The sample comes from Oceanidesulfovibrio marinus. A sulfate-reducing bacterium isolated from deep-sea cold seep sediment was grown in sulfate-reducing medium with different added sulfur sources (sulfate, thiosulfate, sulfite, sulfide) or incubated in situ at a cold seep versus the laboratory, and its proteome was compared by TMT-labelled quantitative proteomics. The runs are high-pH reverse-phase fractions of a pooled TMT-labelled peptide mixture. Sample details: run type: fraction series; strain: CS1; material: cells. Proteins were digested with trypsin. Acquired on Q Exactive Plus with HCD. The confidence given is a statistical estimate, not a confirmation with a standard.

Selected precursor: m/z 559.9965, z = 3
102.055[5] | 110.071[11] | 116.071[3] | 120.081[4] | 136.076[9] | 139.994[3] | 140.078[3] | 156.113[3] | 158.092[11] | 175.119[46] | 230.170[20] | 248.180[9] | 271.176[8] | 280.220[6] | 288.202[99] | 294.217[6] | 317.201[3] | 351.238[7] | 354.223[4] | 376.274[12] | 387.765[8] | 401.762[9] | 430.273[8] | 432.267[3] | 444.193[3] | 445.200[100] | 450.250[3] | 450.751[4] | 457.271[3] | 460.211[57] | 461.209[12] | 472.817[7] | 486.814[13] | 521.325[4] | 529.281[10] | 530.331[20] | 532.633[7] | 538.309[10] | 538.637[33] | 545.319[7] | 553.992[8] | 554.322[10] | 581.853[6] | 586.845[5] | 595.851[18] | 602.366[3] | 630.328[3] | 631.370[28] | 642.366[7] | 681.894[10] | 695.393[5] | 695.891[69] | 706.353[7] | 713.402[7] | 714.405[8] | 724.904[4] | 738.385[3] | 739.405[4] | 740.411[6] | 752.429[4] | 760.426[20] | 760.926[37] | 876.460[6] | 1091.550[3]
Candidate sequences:
* [+229.1629]-K[+229.1629]NTGLSMAEIR (99%)
Mods: a TMT 6/10/11-plex tag on the N-terminus and a TMT 6/10/11-plex tag on K1; Explained intensity: 47%; Backbone bonds with an ion: 10 of 10; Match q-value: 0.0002; Protein's organism: Oceanidesulfovibrio marinus; Observed mass: 1676.968 Da
Interpreted peaks:
y1+: 175.119
y2+: 288.202
y6+: 706.353
y8+: 876.460
y10+: 1091.550
b1++: 294.217
b2++: 351.238
b3++: 401.762
b4++: 430.273
b5++: 486.814
b6++: 530.331
b7++: 595.851
b8++: 631.370
b9++: 695.891
b10++: 752.429
y1-NH3+: 158.092
y2-NH3+: 271.176
b6-H2O++: 521.325
b7-H2O++: 586.845
prec-H2O+++: 553.992
prec-NH3+++: 554.322
immonium E: 102.055
intact tag: 230.170